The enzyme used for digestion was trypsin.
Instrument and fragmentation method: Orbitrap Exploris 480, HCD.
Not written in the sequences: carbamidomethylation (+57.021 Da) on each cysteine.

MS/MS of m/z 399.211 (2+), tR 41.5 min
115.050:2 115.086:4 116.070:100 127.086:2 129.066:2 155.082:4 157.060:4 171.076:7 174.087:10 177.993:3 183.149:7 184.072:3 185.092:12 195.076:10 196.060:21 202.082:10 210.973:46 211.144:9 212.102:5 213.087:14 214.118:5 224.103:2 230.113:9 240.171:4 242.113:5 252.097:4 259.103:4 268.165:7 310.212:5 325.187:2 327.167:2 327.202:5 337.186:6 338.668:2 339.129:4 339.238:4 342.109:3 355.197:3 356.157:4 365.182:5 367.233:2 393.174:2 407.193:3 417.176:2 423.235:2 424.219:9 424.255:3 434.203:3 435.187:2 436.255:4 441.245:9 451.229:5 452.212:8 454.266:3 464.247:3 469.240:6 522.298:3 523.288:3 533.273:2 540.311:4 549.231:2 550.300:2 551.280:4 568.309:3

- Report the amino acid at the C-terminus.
  P (proline).

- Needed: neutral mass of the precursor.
  In daltons, 796.407, from (m/z − 1.00728) × 2.

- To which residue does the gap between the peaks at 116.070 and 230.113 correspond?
  Here the gap is 114.043, a match for asparagine (N) with its residue mass of 114.043.

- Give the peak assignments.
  {"y_1 +P": 116.07, "y_2 +N": 230.11, "b_2 +NS": 202.08, "b_3 +G": 259.10, "b_4 +P": 356.16, "b_5 +L": 469.24, "b_6 +V": 568.31, "y_2-18": 212.10, "y_2-17": 213.09, "y_4-18": 424.26, "b_2-18": 184.07, "b_4-17": 339.13, "b_5-18": 451.23, "b_5-17": 452.21, "b_6-18": 550.30, "b_6-17": 551.28, "a_2": 174.09, "a_5": 441.25, "a_6": 540.31, "internal GP-28": 127.09, "internal GP": 155.08, "internal PL-28": 183.15, "internal PL": 211.14, "internal VN": 214.12, "internal SGP-18": 224.10, "internal SGP": 242.11, "internal GPL": 268.17, "internal PLV": 310.21, "internal LVN": 327.20, "internal SGPL": 355.20, "internal GPLV": 367.23}

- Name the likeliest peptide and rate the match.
  NSGPLVNP [near certain]

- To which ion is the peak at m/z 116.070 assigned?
  At m/z 116.070 the ion is y_1, which denotes the last residue (P), charge 1+.

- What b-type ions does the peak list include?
  b2, b3, b4, b5 and b6.

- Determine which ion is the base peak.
  The annotation at m/z 116.070 is y_1, which stands for the last residue (P), charge 1+.

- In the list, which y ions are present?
  y1 and y2.